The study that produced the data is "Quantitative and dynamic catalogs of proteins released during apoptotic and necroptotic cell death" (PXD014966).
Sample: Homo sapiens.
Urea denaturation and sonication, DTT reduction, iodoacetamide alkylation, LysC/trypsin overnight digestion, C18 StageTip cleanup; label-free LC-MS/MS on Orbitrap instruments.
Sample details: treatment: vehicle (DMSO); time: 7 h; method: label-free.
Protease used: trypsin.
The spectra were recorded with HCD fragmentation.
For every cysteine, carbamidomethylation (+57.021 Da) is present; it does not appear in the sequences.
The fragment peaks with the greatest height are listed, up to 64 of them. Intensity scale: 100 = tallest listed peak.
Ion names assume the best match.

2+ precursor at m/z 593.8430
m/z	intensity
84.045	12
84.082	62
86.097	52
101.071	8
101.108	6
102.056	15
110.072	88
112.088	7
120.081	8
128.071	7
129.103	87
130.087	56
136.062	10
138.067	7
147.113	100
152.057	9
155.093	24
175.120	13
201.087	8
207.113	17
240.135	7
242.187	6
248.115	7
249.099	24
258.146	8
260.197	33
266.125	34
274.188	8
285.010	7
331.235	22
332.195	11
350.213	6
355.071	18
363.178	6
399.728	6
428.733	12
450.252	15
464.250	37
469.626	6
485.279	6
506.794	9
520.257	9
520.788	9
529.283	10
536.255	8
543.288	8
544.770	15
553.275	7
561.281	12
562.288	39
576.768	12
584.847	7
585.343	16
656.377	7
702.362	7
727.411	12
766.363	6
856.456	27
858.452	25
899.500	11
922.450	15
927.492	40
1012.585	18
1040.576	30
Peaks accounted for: y1 at 147.113; y1-H2O at 129.103; imm(K-NH3) at 84.082; y1-NH3 at 130.087; imm(L/I) at 86.097; b8 at 927.492; b8++ at 464.250; y2 at 260.197; b9 at 1040.576; b7 at 856.456; y3 at 331.235; a9 at 1012.585; imm(E) at 102.056; b7++ at 428.733; b6 at 727.411; imm(E-H2O) at 84.045; a8 at 899.500; b9++ at 520.788; b4 at 543.288; b5 at 656.377; imm(R-NH3) at 112.088; imm(K) at 101.108; y2-H2O at 242.187
Best match: RKEELAEALK, probability 99%
Mods: none
Error: -0.2 ppm
Matched intensity: 54%
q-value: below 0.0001
Protein: DNA replication licensing factor MCM4 (MCM4, P33991)
Protein positions: 797-806
Species: Homo sapiens
Precursor neutral mass: 1185.671 Da